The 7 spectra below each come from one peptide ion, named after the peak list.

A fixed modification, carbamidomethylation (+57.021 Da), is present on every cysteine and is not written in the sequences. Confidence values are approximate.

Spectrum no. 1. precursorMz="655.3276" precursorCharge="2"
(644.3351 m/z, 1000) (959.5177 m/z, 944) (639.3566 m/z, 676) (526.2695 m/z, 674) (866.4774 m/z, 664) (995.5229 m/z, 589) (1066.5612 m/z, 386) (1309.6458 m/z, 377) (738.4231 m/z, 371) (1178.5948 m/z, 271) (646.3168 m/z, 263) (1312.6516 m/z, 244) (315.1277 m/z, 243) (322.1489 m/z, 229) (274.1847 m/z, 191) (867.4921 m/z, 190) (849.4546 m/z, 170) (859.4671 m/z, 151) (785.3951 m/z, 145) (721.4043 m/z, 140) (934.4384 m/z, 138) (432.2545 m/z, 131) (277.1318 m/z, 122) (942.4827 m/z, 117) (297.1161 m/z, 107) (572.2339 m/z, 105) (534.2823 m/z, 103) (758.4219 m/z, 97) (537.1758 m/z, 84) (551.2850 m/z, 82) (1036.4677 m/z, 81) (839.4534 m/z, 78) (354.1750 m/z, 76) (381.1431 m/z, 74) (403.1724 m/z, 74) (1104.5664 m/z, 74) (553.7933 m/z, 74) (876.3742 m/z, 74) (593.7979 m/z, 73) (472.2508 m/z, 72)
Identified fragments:
274.18: y2 +VR
526.27: y4 +HD
639.36: y5 +L
738.42: y6 +V
866.48: y7 +Q
995.52: y8 +E
1066.56: y9 +A
315.13: b3 +DQA
572.23: b5 +EQ
1036.47: b9
721.40: y6-NH3
849.45: y7-NH3
297.12: b3-H2O
646.32: precursor-H2O++
1309.65: precursor
Leading candidate: DQAEQVLHDVR
Posterior probability: 0.99
From protein: Trifunctional purine biosynthetic protein adenosine-3 (Gart, Q64737)
Neutral mass: 1308.641 Da

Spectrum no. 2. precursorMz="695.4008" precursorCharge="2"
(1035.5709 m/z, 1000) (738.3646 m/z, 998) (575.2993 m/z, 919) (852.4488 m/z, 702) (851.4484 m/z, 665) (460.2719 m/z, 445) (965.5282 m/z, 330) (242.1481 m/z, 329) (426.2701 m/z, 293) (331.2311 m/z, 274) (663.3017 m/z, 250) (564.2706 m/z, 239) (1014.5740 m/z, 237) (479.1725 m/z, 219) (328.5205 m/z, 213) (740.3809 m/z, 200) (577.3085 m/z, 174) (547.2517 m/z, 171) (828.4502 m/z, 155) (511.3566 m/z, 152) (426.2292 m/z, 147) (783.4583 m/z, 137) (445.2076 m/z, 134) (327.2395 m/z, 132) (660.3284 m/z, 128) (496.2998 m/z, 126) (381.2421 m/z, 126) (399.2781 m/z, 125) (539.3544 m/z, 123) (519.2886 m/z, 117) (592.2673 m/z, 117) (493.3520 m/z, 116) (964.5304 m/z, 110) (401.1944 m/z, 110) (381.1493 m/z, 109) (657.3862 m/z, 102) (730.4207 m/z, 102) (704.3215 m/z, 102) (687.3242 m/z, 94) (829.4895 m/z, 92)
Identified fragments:
738.36: y6
851.45: y7 +I
426.23: y7++
964.53: y8 +L
426.27: b4
539.35: b5 +L
852.45: y7 isotope
Leading candidate: LKSPLITSPMFR
Posterior probability: 0.90
From protein: Neurexin-3 (Nrxn3, Q6P9K9)
Neutral mass: 1388.787 Da

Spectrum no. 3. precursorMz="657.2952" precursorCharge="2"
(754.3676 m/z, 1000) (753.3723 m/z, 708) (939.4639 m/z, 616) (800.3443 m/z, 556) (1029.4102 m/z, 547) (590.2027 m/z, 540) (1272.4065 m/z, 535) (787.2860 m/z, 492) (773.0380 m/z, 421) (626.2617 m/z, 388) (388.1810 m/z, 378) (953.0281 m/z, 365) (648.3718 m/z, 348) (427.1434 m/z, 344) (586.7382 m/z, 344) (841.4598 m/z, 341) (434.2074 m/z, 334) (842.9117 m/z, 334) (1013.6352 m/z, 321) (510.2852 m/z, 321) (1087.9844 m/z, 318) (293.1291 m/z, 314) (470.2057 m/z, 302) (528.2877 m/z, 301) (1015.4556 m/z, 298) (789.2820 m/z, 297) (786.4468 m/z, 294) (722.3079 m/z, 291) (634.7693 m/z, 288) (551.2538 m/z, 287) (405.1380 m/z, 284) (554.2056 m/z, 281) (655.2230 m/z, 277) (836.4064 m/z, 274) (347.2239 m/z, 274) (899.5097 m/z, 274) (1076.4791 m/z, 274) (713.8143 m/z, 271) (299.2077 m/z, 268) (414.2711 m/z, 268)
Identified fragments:
347.22: y3 +LSK
510.29: y4 +Y
753.37: y6 +NE
939.46: y7 +W
787.29: b6-NH3
Leading candidate: VDCWNEYLSK
Posterior probability: 0.90
From protein: Sperm axonemal maintenance protein CFAP97D1 (Cfap97d1, Q9DAN9)
Neutral mass: 1312.576 Da

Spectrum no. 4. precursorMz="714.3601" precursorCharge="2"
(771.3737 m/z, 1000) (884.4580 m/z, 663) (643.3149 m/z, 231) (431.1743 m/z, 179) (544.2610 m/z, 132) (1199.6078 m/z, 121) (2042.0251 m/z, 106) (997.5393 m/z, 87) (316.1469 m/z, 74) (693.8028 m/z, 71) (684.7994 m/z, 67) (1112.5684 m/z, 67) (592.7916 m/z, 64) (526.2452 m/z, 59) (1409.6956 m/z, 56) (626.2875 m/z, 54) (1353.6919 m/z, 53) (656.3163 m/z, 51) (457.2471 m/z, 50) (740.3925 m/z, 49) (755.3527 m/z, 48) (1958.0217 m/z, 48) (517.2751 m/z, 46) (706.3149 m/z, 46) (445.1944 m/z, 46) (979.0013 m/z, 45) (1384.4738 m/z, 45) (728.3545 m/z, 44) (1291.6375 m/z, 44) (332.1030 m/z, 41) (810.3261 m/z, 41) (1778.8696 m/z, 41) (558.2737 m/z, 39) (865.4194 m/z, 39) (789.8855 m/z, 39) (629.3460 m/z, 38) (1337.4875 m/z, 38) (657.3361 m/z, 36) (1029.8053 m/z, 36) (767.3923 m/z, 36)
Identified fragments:
457.25: y4
643.31: y6 +GE
771.37: y8 +GA
884.46: y9 +I
997.54: y10 +I
1112.57: y11 +D
1199.61: y12 +S
316.15: b3 +VES
431.17: b4 +D
544.26: b5 +I
657.34: b6 +I
626.29: y6-NH3
656.32: y13-NH3++
526.25: b5-H2O
767.39: b8-H2O
629.35: a6
445.19: int(ESDI)
Leading candidate: VESDIIGAGEGPQR
Posterior probability: 0.99
From protein: Transmembrane protein 239 (Tmem239, Q9DA47)
Neutral mass: 1426.706 Da

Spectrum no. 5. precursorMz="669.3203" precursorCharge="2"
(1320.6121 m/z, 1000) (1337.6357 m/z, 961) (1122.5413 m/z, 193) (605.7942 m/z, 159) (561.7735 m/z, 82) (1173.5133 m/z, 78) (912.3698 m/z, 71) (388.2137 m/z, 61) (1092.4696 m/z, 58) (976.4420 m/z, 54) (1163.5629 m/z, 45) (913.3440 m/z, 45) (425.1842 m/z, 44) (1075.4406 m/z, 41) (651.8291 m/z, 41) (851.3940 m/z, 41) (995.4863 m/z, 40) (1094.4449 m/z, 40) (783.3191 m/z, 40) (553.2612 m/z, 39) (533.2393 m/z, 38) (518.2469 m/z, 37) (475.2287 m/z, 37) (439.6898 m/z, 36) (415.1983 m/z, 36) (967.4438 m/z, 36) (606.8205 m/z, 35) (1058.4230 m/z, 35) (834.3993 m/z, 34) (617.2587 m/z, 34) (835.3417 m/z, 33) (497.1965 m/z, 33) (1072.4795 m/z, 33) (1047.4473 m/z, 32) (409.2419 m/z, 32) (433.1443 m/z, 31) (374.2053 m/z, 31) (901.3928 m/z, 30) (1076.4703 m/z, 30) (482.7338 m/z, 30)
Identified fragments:
409.24: y3 +YVK
1122.54: y9
561.77: y9++
1092.47: b9
553.26: y9-NH3++
497.20: b5-H2O
783.32: b7-NH3
912.37: b8-NH3
1075.44: b9-NH3
1173.51: b10-H2O
1337.64: precursor
Leading candidate: QSPSDREEYVK
Posterior probability: 0.90
From protein: Anoctamin-1 (Ano1, Q8BHY3)
Neutral mass: 1336.626 Da

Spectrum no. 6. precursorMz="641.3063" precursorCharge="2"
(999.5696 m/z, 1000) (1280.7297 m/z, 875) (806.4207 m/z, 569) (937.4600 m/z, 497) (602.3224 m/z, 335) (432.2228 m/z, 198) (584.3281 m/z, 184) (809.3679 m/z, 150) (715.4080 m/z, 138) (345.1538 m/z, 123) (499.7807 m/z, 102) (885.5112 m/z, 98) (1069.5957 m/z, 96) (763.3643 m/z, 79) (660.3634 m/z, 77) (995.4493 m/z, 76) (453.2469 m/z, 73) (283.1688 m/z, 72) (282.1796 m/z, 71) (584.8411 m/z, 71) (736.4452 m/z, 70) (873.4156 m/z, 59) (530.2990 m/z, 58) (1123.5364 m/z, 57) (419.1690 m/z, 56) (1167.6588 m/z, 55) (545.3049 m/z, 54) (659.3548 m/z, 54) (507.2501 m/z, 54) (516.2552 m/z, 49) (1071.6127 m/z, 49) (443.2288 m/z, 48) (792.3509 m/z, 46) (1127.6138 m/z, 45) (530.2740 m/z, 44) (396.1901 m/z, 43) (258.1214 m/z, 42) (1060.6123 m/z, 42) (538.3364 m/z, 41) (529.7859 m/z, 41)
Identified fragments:
530.30: y4
659.35: y5 +E
806.42: y6 +F
937.46: y7 +M
1123.54: y8 +W
345.15: b3 +SAW
Leading candidate: SAWMFEVFHK
Posterior probability: 0.99
Neutral mass: 1280.598 Da

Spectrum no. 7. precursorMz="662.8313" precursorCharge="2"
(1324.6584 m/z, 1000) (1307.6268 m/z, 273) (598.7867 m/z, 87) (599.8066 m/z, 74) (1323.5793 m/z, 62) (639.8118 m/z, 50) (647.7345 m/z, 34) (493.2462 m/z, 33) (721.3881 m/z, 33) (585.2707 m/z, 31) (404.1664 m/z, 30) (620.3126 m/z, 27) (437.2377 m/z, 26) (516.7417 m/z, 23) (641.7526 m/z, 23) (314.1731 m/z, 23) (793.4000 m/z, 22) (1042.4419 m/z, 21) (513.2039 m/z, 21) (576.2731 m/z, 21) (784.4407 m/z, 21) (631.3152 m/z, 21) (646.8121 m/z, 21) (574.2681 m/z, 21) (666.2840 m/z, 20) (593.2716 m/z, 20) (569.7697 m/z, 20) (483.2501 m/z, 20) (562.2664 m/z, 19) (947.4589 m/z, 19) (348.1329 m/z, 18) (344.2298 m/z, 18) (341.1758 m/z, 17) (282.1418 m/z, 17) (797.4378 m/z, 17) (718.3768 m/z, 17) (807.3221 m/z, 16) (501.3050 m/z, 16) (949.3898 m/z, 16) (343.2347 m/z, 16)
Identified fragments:
343.23: y3 +PVK
501.31: y5 +GT
493.25: b5
807.32: b8-NH3
404.17: b8-NH3++
Leading candidate: ANHLGDTDGTPVK
Posterior probability: 0.90
From protein: TBC1 domain family member 1 (Tbc1d1, Q60949)
Neutral mass: 1323.648 Da

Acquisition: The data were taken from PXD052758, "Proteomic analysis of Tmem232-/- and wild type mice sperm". The specimen is from Mus musculus. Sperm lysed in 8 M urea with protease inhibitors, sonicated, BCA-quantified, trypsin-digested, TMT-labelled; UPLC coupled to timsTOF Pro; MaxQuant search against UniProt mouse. enzyme=trypsin. Instrument for these spectra: timsTOF Pro. Charge deconvolution was applied to those fragments whose charge was readable.